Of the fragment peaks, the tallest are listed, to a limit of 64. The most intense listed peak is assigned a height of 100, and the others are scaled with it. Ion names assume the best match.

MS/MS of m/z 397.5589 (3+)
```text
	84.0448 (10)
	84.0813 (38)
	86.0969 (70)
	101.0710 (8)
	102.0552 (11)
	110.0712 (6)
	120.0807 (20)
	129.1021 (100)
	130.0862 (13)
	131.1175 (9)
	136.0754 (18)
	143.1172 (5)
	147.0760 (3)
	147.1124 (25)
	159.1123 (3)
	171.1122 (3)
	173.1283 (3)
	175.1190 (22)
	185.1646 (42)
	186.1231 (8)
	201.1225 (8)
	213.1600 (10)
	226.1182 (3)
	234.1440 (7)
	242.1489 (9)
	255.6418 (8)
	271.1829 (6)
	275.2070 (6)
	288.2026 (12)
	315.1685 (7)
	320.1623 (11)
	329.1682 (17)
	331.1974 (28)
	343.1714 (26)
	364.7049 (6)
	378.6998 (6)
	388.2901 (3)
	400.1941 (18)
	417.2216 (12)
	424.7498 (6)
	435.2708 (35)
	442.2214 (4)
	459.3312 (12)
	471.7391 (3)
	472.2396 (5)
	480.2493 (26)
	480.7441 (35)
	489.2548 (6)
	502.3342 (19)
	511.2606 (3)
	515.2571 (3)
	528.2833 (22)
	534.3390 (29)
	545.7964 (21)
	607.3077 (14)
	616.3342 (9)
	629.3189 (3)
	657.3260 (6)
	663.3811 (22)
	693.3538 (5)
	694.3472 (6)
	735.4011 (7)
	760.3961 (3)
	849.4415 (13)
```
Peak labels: Imm-L/I (86.0969), Imm-K-NH3 (84.0813), y3 (435.2708), y4 (534.3390), b3 (343.1714), y5 (663.3811), b5 (528.2833), y1 (175.1190), Imm-F (120.0807), b4 (400.1941), b6 2+ (329.1682), y2 (288.2026), Imm-E (102.0552), b6-H2O 2+ (320.1623), Imm-E-H2O (84.0448), b5-H2O 2+ (255.6418), b7 2+ (378.6998), b6 (657.3260), y7 2+ (424.7498), b5-NH3 (511.2606)
Suggested sequence: RADGKEVFLR (very high, 99%)
PTMs: none
Elemental formula: C52H87N17O15
Calculated monoisotopic mass: 1189.6568 Da
Explained intensity: 42%
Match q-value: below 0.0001
Protein match: Cytoplasmic aconitate hydratase (A0A7M7TAC9)
Taxon: Nasonia vitripennis
Observed mass: 1189.655 Da
Apparently also in the isolation window: VLQNKFEPSK [z=3] - y1 (147.1124), b2 (213.1600), y2 (234.1440), y3 (331.1974), y5 (607.3077), y6 (735.4011), y7 (849.4415)

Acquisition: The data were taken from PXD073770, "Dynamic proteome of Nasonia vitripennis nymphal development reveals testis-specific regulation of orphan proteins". Taxon: Nasonia vitripennis. Protease for the digest: trypsin. Mass spectrometer: Q Exactive HF.